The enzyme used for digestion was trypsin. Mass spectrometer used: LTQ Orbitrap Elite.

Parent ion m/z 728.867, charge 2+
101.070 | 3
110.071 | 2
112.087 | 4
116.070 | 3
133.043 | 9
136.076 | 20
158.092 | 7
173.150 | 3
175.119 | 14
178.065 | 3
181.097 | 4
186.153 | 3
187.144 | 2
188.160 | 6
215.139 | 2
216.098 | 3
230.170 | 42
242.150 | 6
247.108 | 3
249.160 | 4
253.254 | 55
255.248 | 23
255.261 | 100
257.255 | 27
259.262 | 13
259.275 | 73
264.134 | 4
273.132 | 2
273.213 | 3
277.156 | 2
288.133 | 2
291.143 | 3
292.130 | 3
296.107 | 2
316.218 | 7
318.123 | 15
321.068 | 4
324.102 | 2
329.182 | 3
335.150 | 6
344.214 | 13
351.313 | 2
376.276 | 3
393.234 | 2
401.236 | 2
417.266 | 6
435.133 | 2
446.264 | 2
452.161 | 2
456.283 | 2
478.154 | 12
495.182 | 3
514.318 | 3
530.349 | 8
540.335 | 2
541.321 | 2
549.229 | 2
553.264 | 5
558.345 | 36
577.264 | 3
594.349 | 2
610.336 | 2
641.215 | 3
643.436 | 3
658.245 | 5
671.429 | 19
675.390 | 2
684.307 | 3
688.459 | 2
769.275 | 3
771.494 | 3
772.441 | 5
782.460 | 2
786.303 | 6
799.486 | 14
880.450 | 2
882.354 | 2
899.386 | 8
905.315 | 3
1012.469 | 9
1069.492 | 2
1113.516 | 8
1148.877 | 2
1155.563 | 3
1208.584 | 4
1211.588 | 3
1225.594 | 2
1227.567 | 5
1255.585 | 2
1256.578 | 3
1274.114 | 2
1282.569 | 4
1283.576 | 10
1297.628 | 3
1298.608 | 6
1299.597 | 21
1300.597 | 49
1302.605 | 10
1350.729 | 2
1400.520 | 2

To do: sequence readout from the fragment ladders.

The precursor ion (m/z 728.867, charge 2+) has a neutral mass of 1455.719 Da.

Reading the y ions from the C-terminus, with water plus a proton (19.018) as the start:
y1 175.119: +156.101 = R
y2 335.150: +160.031 = C(+57.02)
y3 495.182: +160.032 = C(+57.02)
y4 658.245: +163.063 = Y
y5 786.303: +128.058 = Q
y6 899.386: +113.083 = L/I
y7 1012.469: +113.083 = L/I
y8 1113.516: +101.047 = T
MH+ minus the last y ion: 343.21 = N with the terminal +229.16

From a start of one proton (1.007), the b ions read from the N-terminal end:
b1 344.214: +343.207 = N with the terminal +229.16
b3 558.345: +214.131 = a mass that would fit L/I + T
b4 671.429: +113.084 = L/I
b5 799.486: +128.057 = Q

Match = [+229.1629]-NTLIQYC[+57.0215]C[+57.0215]R, mass (calc.) = 1455.717 Da. These steps cannot tell L from I.

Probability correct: 0.99
Peak annotations: 230.170 [whole tag], 558.345 [b3], 136.076 [imm(Y)], 671.429 [b4], 318.123 [y2-NH3], 175.119 [y1], 799.486 [b5], 344.214 [b1], 478.154 [y3-NH3], 133.043 [imm(C(cam))], 1012.469 [y7], 1113.516 [y8], 899.386 [y6], 530.349 [a3], 316.218 [a1], 158.092 [y1-NH3], 417.266 [a2], 786.303 [y5], 335.150 [y2], 658.245 [y4], 112.087 [imm(R-NH3)], 101.070 [imm(Q)], 641.215 [y4-NH3], 771.494 [a5], 495.182 [y3], 769.275 [y5-NH3], 643.436 [a4], 882.354 [y6-NH3], 540.335 [b3-H2O], 541.321 [b3-NH3], 452.161 [int QYC[+57.0215]], 456.283 [int TLIQ], 782.460 [b5-NH3]